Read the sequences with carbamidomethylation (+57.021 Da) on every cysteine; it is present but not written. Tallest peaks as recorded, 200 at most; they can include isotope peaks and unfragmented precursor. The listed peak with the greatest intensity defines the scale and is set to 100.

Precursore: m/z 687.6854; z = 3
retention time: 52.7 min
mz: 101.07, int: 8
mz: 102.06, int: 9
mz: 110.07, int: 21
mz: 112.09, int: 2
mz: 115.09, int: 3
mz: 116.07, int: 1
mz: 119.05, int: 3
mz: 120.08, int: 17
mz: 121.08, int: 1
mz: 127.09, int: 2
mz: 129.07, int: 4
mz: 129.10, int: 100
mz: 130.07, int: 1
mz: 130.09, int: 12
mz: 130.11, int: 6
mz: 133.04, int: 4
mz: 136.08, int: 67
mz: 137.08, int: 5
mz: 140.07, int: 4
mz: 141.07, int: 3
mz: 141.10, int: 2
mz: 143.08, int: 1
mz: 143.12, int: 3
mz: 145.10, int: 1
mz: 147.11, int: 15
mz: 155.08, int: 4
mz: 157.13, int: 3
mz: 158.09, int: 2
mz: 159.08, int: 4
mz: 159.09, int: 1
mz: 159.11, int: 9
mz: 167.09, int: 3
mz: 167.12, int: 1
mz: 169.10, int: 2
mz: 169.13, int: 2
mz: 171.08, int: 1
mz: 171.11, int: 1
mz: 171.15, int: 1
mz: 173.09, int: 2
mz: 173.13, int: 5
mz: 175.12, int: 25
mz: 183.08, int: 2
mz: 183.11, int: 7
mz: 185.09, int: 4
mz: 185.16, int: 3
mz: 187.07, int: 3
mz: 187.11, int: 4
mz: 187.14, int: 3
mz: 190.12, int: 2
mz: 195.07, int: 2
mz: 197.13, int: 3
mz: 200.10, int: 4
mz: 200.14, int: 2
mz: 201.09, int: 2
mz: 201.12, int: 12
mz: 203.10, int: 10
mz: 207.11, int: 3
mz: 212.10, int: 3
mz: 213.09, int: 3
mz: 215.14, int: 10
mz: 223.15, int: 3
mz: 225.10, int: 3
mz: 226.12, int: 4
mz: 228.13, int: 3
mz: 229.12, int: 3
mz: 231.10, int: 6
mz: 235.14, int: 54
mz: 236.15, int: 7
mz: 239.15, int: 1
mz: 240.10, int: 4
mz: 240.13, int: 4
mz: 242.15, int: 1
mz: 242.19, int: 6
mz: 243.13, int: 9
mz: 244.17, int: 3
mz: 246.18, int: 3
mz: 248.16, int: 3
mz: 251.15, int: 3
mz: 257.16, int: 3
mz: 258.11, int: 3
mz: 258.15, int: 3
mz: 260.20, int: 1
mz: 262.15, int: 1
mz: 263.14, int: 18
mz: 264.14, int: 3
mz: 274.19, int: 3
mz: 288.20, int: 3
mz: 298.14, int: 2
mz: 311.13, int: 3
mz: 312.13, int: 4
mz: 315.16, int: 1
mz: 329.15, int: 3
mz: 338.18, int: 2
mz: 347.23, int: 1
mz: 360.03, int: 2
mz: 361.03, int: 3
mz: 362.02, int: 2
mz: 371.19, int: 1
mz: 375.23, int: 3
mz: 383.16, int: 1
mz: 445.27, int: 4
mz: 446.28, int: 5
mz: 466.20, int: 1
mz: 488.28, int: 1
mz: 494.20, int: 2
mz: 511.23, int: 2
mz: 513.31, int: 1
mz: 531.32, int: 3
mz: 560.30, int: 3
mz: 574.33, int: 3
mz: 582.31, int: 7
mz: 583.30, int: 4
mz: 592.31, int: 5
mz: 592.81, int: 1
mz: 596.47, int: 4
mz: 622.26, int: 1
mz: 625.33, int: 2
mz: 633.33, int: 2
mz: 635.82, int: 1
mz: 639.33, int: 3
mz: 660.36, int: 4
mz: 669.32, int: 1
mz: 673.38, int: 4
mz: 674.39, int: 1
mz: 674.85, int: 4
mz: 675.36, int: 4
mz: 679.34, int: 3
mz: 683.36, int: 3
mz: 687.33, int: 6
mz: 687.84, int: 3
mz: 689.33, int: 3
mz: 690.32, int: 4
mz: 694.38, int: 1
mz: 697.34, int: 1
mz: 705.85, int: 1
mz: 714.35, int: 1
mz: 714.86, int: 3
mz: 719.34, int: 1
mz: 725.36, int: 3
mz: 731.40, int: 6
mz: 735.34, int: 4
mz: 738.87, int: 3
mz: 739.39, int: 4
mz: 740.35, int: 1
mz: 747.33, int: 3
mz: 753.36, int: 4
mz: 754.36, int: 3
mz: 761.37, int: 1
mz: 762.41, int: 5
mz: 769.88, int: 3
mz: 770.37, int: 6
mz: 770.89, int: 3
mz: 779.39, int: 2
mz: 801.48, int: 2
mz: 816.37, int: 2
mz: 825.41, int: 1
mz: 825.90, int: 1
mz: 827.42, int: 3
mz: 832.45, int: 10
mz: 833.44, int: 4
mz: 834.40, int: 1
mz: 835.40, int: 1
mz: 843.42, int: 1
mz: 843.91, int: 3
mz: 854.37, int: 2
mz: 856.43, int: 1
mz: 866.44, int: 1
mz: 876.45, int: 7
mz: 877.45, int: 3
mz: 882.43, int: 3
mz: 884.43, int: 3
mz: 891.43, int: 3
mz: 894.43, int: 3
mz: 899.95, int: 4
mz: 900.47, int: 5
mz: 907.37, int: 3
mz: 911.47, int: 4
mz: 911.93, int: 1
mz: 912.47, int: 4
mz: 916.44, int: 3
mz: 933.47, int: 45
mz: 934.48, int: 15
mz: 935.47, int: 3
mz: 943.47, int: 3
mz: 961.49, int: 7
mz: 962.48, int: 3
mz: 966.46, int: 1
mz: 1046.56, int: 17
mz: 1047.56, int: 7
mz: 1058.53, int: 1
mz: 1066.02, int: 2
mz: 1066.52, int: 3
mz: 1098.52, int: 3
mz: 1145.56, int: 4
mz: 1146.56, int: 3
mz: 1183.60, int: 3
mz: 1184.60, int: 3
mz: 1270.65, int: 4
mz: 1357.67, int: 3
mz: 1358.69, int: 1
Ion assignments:
- 175.12: y1 +R
- 274.19: y2 +V
- 375.23: y3 +T
- 446.28: y4 +A
- 574.33: y5 +Q
- 762.41: y7 +ST
- 876.45: y8 +N
- 933.47: y9 +G
- 1046.56: y10 +I
- 1183.60: y11 +H
- 592.31: y11++
- 1270.65: y12 +S
- 635.82: y12++
- 1357.67: y13 +S
- 679.34: y13++
- 714.86: y14++ +A
- 843.42: y16++ +EQ
- 899.95: y17++ +L
- 263.14: b2 +YV
- 633.33: b5 +LEQ
- 843.91: b16++
- 894.43: b17++ +T
- 158.09: y1-NH3
- 257.16: y2-NH3
- 916.44: y9-NH3
- 705.85: y14-H2O++
- 769.88: y15-H2O++
- 770.37: y15-NH3++
- 834.40: y16-H2O++
- 891.43: y17-NH3++
- 735.34: b14-H2O++
- 935.47: b18-NH3++
- 235.14: a2
- 141.07: int(AS-H2O)
- 143.12: int(IG-CO)
- 145.10: int(AT-CO)
- 155.08: int(AT-H2O)
- 159.08: int(AS)
- 171.11: int(IG)
- 173.09: int(AT)
- 173.13: int(TV-CO)
- 183.11: int(TV-H2O)
- 200.10: int(QA)
- 201.12: int(TV)
- 215.14: int(LE-CO)
- 223.15: int(HI-CO)
- 225.10: int(SH)
- 240.10: int(EQ-H2O)
- 243.13: int(LE)
- 251.15: int(HI)
- 258.11: int(EQ)
- 311.13: int(EQA-H2O)
- 312.13: int(SSH)
- 329.15: int(EQA)
- 338.18: int(SHI)
- 371.19: int(LEQ)
- 383.16: int(ASSH)
- 101.07: Q immonium
- 102.06: E immonium
- 110.07: H immonium
- 112.09: R-NH3 immonium
- 136.08: Y immonium
- 137.08: Y immonium isotope
- 236.15: a2 isotope
- 264.14: b2 isotope
- 592.81: y11++ isotope
- 877.45: y8 isotope
- 934.48: y9 isotope
- 1047.56: y10 isotope
- 1184.60: y11 isotope
Call: YVLEQASSHIGNSTQATVR, secure
Modifications: none; Precursor mass error: +2.8 ppm; Matched intensity: 50%; Bonds covered: 15 of 18; Protein match: Atlastin-3 (ATL3, Q6DD88); Protein positions: 509-527; Species: Homo sapiens; Neutral mass: 2060.034 Da

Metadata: This one is from Homo sapiens. Sample conditions: material: primary fibroblasts; treatment: untreated control; extract: cytoplasmic fraction; method: LC-MS/MS data-dependent, Q Exactive, label-free. Peptides were fragmented with HCD.